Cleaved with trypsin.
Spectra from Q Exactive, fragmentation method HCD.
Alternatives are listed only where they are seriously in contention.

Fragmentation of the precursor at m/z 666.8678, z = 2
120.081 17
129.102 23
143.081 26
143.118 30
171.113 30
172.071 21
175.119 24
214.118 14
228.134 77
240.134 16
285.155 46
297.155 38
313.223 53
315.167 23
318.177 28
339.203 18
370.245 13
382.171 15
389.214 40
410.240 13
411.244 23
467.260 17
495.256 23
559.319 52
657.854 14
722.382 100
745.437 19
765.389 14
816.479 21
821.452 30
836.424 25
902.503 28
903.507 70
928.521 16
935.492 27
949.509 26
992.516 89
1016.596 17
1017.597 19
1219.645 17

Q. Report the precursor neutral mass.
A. 1331.721 Da, from (m/z − 1.00728) × 2.

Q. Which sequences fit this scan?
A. LGGLGNVYGLAGNK - 99%

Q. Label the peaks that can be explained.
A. 129.102 y1-H2O, 143.118 a2, 171.113 b2, 172.071 internal GN, 214.118 internal NV, 228.134 b3, 285.155 internal LGN, 318.177 y3, 389.214 y4, 495.256 b6-NH3, 559.319 y6, 722.382 y7, 821.452 y8, 935.492 y9, 992.516 y10, 1219.645 y13

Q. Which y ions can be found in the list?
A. y3, y4, y6, y7, y8, y9, y10 and y13.

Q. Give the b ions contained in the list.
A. b2 and b3.

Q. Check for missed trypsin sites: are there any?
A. There are none.

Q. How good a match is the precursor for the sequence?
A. Calc. m/z 666.8672, error +1.0 ppm.